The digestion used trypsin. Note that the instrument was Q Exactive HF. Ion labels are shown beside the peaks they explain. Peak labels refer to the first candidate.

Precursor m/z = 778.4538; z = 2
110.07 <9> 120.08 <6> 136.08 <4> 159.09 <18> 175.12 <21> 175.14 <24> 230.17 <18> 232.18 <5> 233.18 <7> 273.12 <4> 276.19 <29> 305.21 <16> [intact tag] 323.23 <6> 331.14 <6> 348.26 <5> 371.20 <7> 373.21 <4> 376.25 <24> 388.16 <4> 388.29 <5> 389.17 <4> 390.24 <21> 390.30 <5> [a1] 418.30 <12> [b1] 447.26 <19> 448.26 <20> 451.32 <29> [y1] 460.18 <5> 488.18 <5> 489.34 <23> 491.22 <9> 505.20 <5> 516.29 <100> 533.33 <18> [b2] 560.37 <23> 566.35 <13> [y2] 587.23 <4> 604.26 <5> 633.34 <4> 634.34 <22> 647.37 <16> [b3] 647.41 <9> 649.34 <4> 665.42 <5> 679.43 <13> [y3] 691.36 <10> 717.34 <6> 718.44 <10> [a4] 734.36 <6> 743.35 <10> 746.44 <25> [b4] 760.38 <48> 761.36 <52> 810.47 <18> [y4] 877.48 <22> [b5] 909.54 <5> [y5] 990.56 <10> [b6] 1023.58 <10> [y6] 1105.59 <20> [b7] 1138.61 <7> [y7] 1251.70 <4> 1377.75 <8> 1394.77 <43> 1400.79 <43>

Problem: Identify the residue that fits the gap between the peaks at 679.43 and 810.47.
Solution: The gap comes to 131.04. The residue that fits is methionine (M), residue mass 131.04.

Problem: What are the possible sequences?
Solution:
#1 (+304.21)-LDNVMLDK(+304.21), 99%